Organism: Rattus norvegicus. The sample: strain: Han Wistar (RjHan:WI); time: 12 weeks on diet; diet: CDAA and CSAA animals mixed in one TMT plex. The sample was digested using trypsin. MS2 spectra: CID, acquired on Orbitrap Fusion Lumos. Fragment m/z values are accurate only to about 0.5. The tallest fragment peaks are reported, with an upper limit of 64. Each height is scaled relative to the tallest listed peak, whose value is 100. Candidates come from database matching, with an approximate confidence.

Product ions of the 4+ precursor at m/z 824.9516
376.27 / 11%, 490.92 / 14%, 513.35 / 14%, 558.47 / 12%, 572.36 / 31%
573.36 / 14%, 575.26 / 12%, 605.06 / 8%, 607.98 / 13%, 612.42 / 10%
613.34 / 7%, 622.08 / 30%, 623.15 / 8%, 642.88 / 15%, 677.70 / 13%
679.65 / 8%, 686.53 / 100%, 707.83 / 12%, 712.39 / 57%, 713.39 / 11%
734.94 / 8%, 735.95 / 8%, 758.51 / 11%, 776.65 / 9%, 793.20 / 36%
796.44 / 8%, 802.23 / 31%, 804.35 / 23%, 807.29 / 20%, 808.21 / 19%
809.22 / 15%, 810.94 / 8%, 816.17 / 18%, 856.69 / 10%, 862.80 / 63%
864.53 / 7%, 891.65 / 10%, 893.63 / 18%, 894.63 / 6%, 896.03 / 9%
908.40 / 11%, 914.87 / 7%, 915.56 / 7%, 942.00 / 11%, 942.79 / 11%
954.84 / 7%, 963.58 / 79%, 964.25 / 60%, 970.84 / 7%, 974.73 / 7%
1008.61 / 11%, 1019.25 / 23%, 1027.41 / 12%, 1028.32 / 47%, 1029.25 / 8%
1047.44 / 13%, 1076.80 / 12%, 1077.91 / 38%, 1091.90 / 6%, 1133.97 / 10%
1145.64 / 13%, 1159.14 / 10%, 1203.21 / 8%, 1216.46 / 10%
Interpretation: (tmt)-VMDHPGNYVEPTIVTGLVHDAPIVHK(tmt), probability 0.99
Formula: C144[13C]8H240N36[15N]2O41S | Mass error: -0.6 ppm | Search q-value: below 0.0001 | Protein match: Alpha-aminoadipic semialdehyde dehydrogenase (Aldh7a1, Q64057) | Residues: 401-426 | Residues the ladder does not order: V1-D3, P5-G6, I13-V14, L17-V18, A21-I23
What each peak is: [(686.53, "b10++"), (963.58, "y16++"), (862.80, "y22+++"), (712.39, "b4"), (1028.32, "y17++"), (1077.91, "y18++"), (802.23, "b20+++"), (572.36, "b8++"), (622.08, "b9++"), (893.63, "y6"), (490.92, "b7++"), (513.35, "y2"), (1145.64, "y8"), (1076.80, "b18++"), (575.26, "b3"), (758.51, "y12++"), (1008.61, "y7"), (376.27, "y1"), (942.00, "b15++"), (713.39, "b4 isotope"), (891.65, "b14++"), (1216.46, "y20++"), (612.42, "y3"), (1159.14, "y19++"), (734.94, "b11++"), (864.53, "y14++"), (914.87, "y15++"), (974.73, "b25+++"), (970.84, "b16++"), (894.63, "y6 isotope")]